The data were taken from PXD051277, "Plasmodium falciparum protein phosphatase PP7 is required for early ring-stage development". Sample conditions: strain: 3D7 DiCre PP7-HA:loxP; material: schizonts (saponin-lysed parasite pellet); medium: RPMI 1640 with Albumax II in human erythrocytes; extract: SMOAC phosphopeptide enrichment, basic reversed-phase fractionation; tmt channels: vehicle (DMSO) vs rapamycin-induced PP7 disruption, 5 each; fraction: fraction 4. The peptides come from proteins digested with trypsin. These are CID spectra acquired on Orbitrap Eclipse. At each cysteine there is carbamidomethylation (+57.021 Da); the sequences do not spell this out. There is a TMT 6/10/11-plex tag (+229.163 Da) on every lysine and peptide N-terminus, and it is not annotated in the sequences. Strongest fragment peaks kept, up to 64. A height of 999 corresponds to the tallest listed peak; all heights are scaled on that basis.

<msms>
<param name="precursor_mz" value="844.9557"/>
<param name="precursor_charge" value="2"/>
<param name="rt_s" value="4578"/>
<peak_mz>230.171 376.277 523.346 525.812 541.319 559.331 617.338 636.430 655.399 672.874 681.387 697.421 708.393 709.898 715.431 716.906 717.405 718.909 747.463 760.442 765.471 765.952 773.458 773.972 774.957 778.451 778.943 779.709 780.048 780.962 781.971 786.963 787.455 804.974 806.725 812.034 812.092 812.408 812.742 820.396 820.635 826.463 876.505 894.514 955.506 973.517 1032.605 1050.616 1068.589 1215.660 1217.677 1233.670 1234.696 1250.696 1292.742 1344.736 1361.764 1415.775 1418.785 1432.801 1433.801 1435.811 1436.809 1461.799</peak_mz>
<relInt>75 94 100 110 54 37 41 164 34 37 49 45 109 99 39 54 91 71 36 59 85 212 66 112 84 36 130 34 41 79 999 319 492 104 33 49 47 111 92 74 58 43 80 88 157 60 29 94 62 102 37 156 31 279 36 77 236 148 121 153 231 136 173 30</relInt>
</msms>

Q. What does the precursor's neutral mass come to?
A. With 1.00728 as the proton mass, (m/z − 1.00728) × 2 = 1687.897 Da.

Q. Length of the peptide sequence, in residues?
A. Its length is 9 residues.

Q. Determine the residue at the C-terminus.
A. Lysine [K].

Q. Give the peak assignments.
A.
tag ion 230.17
y1+ 376.28
y2+ 523.35
y6++ 525.81
b3-H3PO4+ 541.32
y3+ 636.43
b4-H3PO4+ 697.42
y4-H2O+ 747.46
y4+ 765.47
b5-H3PO4+ 826.46
y5-H2O+ 876.51
y5+ 894.51
b6-H3PO4+ 955.51
y6-H2O+ 1032.61
y6+ 1050.62
b7-H3PO4+ 1068.59
b8-H3PO4+ 1215.66
y8+ 1292.74

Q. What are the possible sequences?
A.
* S(ph)LEREEIFK (99%)